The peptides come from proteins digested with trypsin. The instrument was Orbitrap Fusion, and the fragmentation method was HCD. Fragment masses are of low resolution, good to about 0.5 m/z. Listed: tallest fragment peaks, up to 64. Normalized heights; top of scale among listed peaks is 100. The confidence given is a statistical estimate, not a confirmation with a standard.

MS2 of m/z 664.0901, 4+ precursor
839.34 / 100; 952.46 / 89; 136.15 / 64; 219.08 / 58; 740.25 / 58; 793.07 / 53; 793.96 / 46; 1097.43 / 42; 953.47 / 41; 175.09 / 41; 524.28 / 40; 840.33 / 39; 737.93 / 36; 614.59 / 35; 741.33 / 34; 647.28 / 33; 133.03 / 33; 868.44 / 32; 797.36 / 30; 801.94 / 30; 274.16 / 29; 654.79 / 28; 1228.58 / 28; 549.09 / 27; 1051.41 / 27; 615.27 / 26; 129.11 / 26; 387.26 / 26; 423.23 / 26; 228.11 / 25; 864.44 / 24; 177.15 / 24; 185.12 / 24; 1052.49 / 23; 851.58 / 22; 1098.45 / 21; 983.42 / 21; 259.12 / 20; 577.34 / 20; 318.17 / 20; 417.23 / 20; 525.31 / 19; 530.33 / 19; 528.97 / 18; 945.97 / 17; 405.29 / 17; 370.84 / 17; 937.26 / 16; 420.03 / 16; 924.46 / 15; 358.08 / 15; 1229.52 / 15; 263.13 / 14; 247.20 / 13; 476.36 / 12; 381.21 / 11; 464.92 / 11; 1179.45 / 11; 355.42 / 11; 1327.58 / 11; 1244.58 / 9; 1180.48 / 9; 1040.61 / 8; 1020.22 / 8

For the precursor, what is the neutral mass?
The value is 2652.331 Da, the product of (m/z − 1.00728) and 4.

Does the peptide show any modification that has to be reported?
Yes, oxidation on M11.

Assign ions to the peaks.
[(175.09, "y(1) +R"), (274.16, "y(2) +V"), (387.26, "y(3) +L"), (524.28, "y(4) +H"), (797.36, "y(6) +SW"), (868.44, "y(7) +A"), (983.42, "y(8) +D"), (1097.43, "y(9) +N"), (1228.58, "y(10) +M"), (1327.58, "y(11) +V"), (737.93, "y(12)^2 +M[+15.9949]"), (801.94, "y(13)^2 +Q"), (851.58, "y(14)^2 +V"), (423.23, "b(3) +KFF"), (577.34, "b(5) +PG"), (740.25, "b(6) +Y"), (370.84, "b(6)^2"), (839.34, "b(7) +V"), (952.46, "b(8) +L"), (1051.41, "b(9) +V"), (1179.45, "b(10) +Q"), (259.12, "b(2)-NH3"), (654.79, "b(11)-H2O^2"), (924.46, "a(8)"), (136.15, "imm. Y"), (741.33, "b(6) iso1"), (840.33, "b(7) iso1"), (953.47, "b(8) iso1"), (1098.45, "y(9) iso1"), (1180.48, "b(10) iso1"), (1229.52, "y(10) iso1")]

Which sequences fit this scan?
KFFPGYVLVQM[+15.9949]VMNDASWHLVR
Confidence: 95%